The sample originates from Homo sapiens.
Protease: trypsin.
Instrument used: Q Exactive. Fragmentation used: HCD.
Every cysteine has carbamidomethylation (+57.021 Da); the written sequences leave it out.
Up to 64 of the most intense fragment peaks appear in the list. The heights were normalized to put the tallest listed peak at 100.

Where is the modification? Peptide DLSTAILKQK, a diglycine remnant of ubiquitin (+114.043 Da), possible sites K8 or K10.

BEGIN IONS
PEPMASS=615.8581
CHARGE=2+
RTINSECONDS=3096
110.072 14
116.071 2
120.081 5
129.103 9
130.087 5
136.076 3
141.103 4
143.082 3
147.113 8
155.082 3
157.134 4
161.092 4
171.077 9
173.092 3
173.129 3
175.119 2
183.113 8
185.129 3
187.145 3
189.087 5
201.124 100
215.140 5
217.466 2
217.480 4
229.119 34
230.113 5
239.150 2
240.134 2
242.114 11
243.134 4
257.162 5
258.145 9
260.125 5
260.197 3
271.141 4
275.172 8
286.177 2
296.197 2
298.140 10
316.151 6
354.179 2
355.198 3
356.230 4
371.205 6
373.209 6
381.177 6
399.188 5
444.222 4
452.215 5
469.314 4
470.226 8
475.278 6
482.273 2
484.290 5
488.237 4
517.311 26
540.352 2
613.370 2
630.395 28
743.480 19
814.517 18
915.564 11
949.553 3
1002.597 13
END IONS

The modification lies on K8, hence DLSTAILK[GG]QK. K8 accounts for y1 at 147.113 and y2 at 275.172, which K10 cannot do.

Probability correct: 99%
Peak annotations: y1-H2O = 129.103 | y1-NH3 = 130.087 | y1 = 147.113 | int TA-H2O = 155.082 | int AI-CO = 157.134 | int ST-CO = 161.092 | int ST-H2O = 171.077 | int TA = 173.092 | int AI = 185.129 | int ST = 189.087 | a2 = 201.124 | b2 = 229.119 | int STA-H2O = 242.114 | y2-H2O = 257.162 | y2-NH3 = 258.145 | int STA = 260.125 | y2 = 275.172 | int TAI = 286.177 | b3-H2O = 298.140 | b3 = 316.151 | int LK[GG] = 356.230 | int K[GG]Q = 371.205 | int LSTA = 373.209 | b4-H2O = 399.188 | int ILK[GG] = 469.314 | b5-H2O = 470.226 | int LK[GG]Q = 484.290 | b5 = 488.237 | y3 = 517.311 | int AILK[GG] = 540.352 | y4-NH3 = 613.370 | y4 = 630.395 | y5 = 743.480 | y6 = 814.517 | y7 = 915.564 | y8 = 1002.597